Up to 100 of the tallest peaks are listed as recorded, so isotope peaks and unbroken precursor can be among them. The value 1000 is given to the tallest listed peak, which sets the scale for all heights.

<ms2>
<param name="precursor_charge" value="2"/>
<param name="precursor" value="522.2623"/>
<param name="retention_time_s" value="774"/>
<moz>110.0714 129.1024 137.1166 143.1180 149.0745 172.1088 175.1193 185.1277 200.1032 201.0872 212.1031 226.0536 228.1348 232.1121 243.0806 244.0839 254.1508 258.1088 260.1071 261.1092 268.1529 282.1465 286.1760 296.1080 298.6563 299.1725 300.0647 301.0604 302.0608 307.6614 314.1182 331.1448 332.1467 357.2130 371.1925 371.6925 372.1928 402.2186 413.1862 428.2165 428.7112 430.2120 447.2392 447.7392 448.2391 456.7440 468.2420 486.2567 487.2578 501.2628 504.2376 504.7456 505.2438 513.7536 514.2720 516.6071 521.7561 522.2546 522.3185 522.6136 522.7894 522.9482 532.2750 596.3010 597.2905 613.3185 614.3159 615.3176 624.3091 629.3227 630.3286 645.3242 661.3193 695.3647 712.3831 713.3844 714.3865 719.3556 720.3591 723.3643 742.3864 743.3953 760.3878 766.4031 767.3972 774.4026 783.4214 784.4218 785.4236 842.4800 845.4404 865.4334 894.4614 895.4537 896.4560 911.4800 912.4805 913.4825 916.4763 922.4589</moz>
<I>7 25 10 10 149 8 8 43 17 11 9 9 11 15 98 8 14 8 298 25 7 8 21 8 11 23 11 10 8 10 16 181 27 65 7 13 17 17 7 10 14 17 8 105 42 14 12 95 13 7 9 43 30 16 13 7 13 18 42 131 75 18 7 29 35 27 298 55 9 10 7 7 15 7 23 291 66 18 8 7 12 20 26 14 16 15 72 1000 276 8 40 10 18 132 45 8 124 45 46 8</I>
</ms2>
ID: MQAVQEATR[Label:13C(6)15N(4)]
Estimated confidence: very strong
Modified residues: a heavy SILAC label on R9
Molecular formula: C35[13C]6H72N10[15N]4O15S
Theoretical neutral mass: 1042.5105 Da
Mass error: -0.4 ppm
Explained intensity: 76%
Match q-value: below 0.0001
Species: Homo sapiens
Order not shown by the fragments: none
Explained peaks: 185.13 (y1) | 286.18 (y2) | 357.21 (y3) | 486.26 (y4) | 614.32 (y5) | 307.66 (y5^2+) | 713.38 (y6) | 784.42 (y7) | 912.48 (y8) | 456.74 (y8^2+) | 260.11 (b2) | 331.14 (b3) | 430.21 (b4) | 468.24 (y4-H2O) | 596.30 (y5-H2O) | 597.29 (y5-NH3) | 298.66 (y5-H2O^2+) | 767.40 (y7-NH3) | 894.46 (y8-H2O) | 895.45 (y8-NH3) | 447.74 (y8-H2O^2+) | 243.08 (b2-NH3) | 314.12 (b3-NH3) | 413.19 (b4-NH3) | 232.11 (a2) | 402.22 (a4) | 513.75 (parent-NH3^2+) | 172.11 (int(QA-CO)) | 200.10 (int(QA)) | 201.09 (int(EA)) | 228.13 (int(VQ)) | 258.11 (int(QE)) | 299.17 (int(QAV)) | 428.22 (int(AVQE)) | 244.08 (b2-NH3 13C) | 261.11 (b2 13C) | 332.15 (b3 13C) | 448.24 (y8-H2O^2+ 13C) | 487.26 (y4 13C) | 615.32 (y5 13C) | 714.39 (y6 13C) | 785.42 (y7 13C) | 896.46 (y8-NH3 13C) | 913.48 (y8 13C)

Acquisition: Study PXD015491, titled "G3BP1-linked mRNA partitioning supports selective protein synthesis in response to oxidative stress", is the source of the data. The sample comes from Homo sapiens. The sample: strain: PC-3; material: cells; extract: streptavidin pull-down of APEX-biotinylated proteins; silac mix: light empty-vector APEX control and heavy APEX-G3BP1. Proteolysis: trypsin. The measurements used Orbitrap Fusion Lumos as the mass spectrometer and HCD for fragmentation.